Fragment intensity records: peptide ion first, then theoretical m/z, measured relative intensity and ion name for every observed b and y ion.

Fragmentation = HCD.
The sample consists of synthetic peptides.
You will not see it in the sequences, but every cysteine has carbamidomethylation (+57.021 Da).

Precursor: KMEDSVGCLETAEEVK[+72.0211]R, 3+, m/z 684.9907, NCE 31
- 175.119	0.397 (y1)
- 237.655	0.004 (y3++)
- 260.143	0.049 (b2)
- 345.660	0.033 (b6++)
- 366.698	0.006 (y5++)
- 374.171	0.105 (b7++)
- 375.235	0.308 (y2)
- 389.185	0.056 (b3)
- 402.217	0.040 (y6++)
- 452.740	0.034 (y7++)
- 474.303	0.343 (y3)
- 504.212	0.089 (b4)
- 510.728	0.034 (b9++)
- 591.244	0.096 (b5)
- 603.346	0.586 (y4)
- 653.819	0.011 (y10++)
- 690.313	0.323 (b6)
- 731.864	0.063 (y12++)
- 732.389	1.000 (y5)
- 747.334	0.213 (b7)
- 803.426	0.658 (y6)
- 904.473	0.821 (y7)
- 907.365	0.010 (b8)
- 962.935	0.002 (y16++)
- 1033.516	0.385 (y8)
- 1146.600	0.072 (y9)

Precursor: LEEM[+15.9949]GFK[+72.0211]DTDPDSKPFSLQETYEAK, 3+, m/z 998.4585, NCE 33
- 147.113	0.160 (y1)
- 218.150	0.300 (y2)
- 243.134	0.419 (b2)
- 347.193	0.116 (y3)
- 372.177	0.223 (b3)
- 611.304	0.134 (y5)
- 656.825	0.141 (y11++)
- 740.346	0.131 (y6)
- 764.388	0.086 (y13++)
- 868.405	0.077 (y7)
- 870.428	0.204 (y15++)
- 981.489	0.150 (y8)
- 1035.979	0.091 (y18++)
- 1068.521	0.155 (y9)
- 1215.589	0.113 (y10)
- 1238.082	0.082 (y21++)
- 1312.642	1.000 (y11)
- 1440.737	0.097 (y12)
- 1527.769	0.061 (y13)
- 1739.849	0.095 (y15)

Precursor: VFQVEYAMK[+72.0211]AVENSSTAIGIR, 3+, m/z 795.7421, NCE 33
- 175.119	0.361 (y1)
- 247.144	0.206 (b2)
- 288.203	0.048 (y2)
- 345.224	0.375 (y3)
- 375.203	0.625 (b3)
- 458.309	0.175 (y4)
- 474.271	0.093 (b4)
- 529.346	0.177 (y5)
- 584.789	0.029 (b9++)
- 603.314	0.118 (b5)
- 620.308	0.026 (b10++)
- 630.393	0.242 (y6)
- 709.386	0.017 (y13++)
- 717.425	0.470 (y7)
- 766.377	0.095 (b6)
- 804.457	0.479 (y8)
- 837.414	0.239 (b7)
- 918.500	0.820 (y9)
- 968.455	0.175 (b8)
- 1047.543	1.000 (y10)
- 1146.611	0.431 (y11)
- 1168.571	0.080 (b9)
- 1217.648	0.426 (y12)
- 1239.608	0.063 (b10)
- 1417.765	0.096 (y13)
- 1548.805	0.034 (y14)
- 1619.842	0.031 (y15)

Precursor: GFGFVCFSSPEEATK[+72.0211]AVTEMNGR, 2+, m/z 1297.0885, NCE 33
- 175.119	0.191 (y1)
- 205.097	0.383 (b2)
- 232.140	0.119 (y2)
- 262.119	0.518 (b3)
- 346.183	0.240 (y3)
- 409.187	0.299 (b4)
- 477.224	0.468 (y4)
- 508.255	0.151 (b5)
- 606.266	0.244 (y5)
- 707.314	0.715 (y6)
- 806.383	0.418 (y7)
- 877.420	0.692 (y8)
- 1077.536	0.285 (y9)
- 1178.583	0.257 (y10)
- 1249.620	0.447 (y11)
- 1378.663	0.186 (y12)
- 1507.706	0.109 (y13)
- 1604.758	1.000 (y14)
- 1691.791	0.390 (y15)
- 1778.823	0.358 (y16)
- 1925.891	0.111 (y17)

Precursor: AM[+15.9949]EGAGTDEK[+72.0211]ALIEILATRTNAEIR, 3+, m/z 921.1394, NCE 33
- 175.119	1.000 (y1)
- 219.080	0.176 (b2)
- 288.203	0.137 (y2)
- 348.122	0.155 (b3)
- 405.144	0.233 (b4)
- 476.181	0.153 (b5)
- 634.250	0.136 (b7)
- 749.277	0.144 (b8)
- 1078.436	0.355 (b10)
- 1149.473	0.140 (b11)

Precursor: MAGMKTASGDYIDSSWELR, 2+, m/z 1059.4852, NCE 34
- 175.119	0.370 (y1)
- 288.203	0.478 (y2)
- 417.246	0.273 (y3)
- 603.325	0.156 (y4)
- 690.357	0.198 (y5)
- 777.389	0.927 (y6)
- 892.416	0.666 (y7)
- 1005.500	0.322 (y8)
- 1168.563	0.596 (y9)
- 1283.590	0.266 (y10)
- 1340.612	0.755 (y11)
- 1427.644	1.000 (y12)
- 1498.681	0.672 (y13)
- 1599.729	0.677 (y14)

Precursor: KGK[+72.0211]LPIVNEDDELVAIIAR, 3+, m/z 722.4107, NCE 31
- 175.119	0.465 (y1)
- 186.124	0.042 (b2)
- 246.156	0.154 (y2)
- 272.184	0.109 (y5++)
- 298.692	0.219 (b5++)
- 321.719	0.084 (y6++)
- 359.240	0.211 (y3)
- 386.240	0.163 (b3)
- 404.768	0.097 (b7++)
- 472.324	0.329 (y4)
- 499.324	0.171 (b4)
- 526.311	0.387 (b9++)
- 543.361	1.000 (y5)
- 596.377	0.049 (b5)
- 622.330	0.072 (y11++)
- 641.338	0.063 (b11++)
- 642.430	0.574 (y6)
- 679.352	0.090 (y12++)
- 709.461	0.291 (b6)
- 755.514	0.233 (y7)
- 808.529	0.365 (b7)
- 833.954	0.231 (y15++)
- 884.556	0.311 (y8)
- 960.538	0.027 (b17++)
- 999.583	0.122 (y9)
- 1114.610	0.433 (y10)
- 1243.653	0.173 (y11)
- 1357.696	0.231 (y12)

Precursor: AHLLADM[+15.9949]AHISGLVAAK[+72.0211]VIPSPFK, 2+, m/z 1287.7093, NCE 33
- 147.113	0.137 (y1)
- 209.103	0.233 (b2)
- 322.187	0.294 (b3)
- 391.234	0.574 (y3)
- 575.319	1.000 (y5)
- 688.403	0.158 (y6)
- 976.467	0.157 (b9)
- 1485.868	0.189 (y14)

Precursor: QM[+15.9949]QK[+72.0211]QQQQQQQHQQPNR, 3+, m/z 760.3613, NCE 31
- 175.119	0.253 (y1)
- 276.101	0.469 (b2)
- 289.162	0.061 (y2)
- 366.671	0.007 (b5++)
- 386.215	1.000 (y3)
- 390.199	0.165 (y6++)
- 404.160	0.403 (b3)
- 454.228	0.077 (y7++)
- 514.273	0.413 (y4)
- 518.258	0.075 (y8++)
- 582.287	0.189 (y9++)
- 604.276	0.118 (b4)
- 642.332	0.603 (y5)
- 646.316	0.229 (y10++)
- 710.345	0.165 (y11++)
- 732.334	0.091 (b5)
- 774.375	0.418 (y12++)
- 779.391	0.429 (y6)
- 838.404	0.286 (y13++)
- 907.449	0.211 (y7)
- 938.462	0.569 (y14++)
- 988.452	0.045 (b7)
- 995.961	0.051 (b15++)
- 1002.491	0.253 (y15++)
- 1035.508	0.234 (y8)
- 1052.983	0.027 (b16++)
- 1076.009	0.043 (y16++)
- 1163.566	0.140 (y9)
- 1244.569	0.011 (b9)
- 1291.625	0.094 (y10)
- 1419.684	0.048 (y11)
- 1500.686	0.011 (b11)
- 1547.742	0.024 (y12)

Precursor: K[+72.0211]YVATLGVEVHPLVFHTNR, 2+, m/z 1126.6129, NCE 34
- 175.119	0.139 (y1)
- 289.162	0.040 (y2)
- 364.187	0.500 (b2)
- 390.210	0.120 (y3)
- 463.255	0.473 (b3)
- 527.268	0.186 (y4)
- 534.292	0.079 (b4)
- 635.340	0.051 (b5)
- 635.346	0.051 (b11++)
- 674.337	0.255 (y5)
- 773.405	0.114 (y6)
- 805.445	0.062 (b7)
- 886.489	0.078 (y7)
- 904.514	0.030 (b8)
- 983.542	1.000 (y8)
- 1033.556	0.032 (b9)
- 1120.601	0.511 (y9)
- 1132.625	0.024 (b10)
- 1219.669	0.237 (y10)
- 1269.684	0.059 (b11)
- 1348.712	0.350 (y11)
- 1447.781	0.116 (y12)
- 1504.802	0.477 (y13)
- 1578.889	0.035 (b14)
- 1617.886	0.212 (y14)
- 1718.934	0.139 (y15)
- 1789.971	0.108 (y16)
- 1889.039	0.061 (y17)